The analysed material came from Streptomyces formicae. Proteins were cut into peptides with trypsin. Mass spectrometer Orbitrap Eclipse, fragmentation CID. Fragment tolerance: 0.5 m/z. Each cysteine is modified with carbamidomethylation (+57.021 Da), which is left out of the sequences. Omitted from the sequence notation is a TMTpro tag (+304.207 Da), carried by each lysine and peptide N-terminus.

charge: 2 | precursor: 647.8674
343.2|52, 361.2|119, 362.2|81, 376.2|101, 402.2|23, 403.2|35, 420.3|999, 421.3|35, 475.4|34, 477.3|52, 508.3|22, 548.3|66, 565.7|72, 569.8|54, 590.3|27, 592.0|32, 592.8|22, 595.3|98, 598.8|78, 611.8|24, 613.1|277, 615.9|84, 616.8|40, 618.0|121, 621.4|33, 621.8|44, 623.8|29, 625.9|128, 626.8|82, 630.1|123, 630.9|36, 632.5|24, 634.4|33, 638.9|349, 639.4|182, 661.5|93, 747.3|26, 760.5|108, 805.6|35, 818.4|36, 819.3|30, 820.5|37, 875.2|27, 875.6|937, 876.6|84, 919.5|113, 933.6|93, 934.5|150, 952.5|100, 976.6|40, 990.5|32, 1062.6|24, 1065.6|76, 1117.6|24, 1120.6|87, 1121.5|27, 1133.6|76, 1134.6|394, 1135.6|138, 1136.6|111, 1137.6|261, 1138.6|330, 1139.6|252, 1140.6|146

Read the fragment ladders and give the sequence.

In neutral form, the 2+ precursor at m/z 647.8674 has a mass of 1293.720 Da.

The y ions, taken from the C-terminus, build up from water plus a proton (19.018):
y(n) 420.3: +401.3 = unidentified residues
y(n) 634.4: +214.1 = maybe D + V, or L/I + T; order not shown
y(n) 818.4: +184.0 = maybe A + L/I, or P + S; order not shown
y(n) 919.5: +101.1 = T
Intact peptide (MH+) less the final y ion: 375.2 = A with the terminal +304.21

Starting from a proton (1.007), the b series reads from the N-terminus:
b1 376.2: +375.2 = A with the terminal +304.21
b2 477.3: +101.1 = T
b3 548.3: +71.0 = A
b4 661.5: +113.2 = L/I
b5 760.5: +99.0 = V
b6 875.6: +115.1 = D
b7 976.6: +101.0 = T
b9 1120.6: +144.0 = maybe G + S; order not shown
Going from the last b ion to the whole peptide (MH+ minus water): 156.1 = R

Sequence with mass gaps: ATALVDT(144.0 Da)R. Mass does not tell L from I, so L stands for either.

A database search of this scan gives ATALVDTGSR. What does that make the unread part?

The gap of 144.0 is GS, calculated 144.053.
The whole peptide comes to 1293.721 Da, against 1293.720 measured.

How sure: 0.99
Ion assignments: b1 = 376.2, y4-H2O = 402.2, y4-NH3 = 403.2, y4 = 420.3, y4 13C = 421.3, b2 = 477.3, b3 = 548.3, y6 = 634.4, precursor-H2O(2+) = 638.9, b4 = 661.5, b5 = 760.5, y8 = 818.4, b6 = 875.6, b6 13C = 876.6, y9 = 919.5, b7 = 976.6, b9 = 1120.6, b9 13C = 1121.5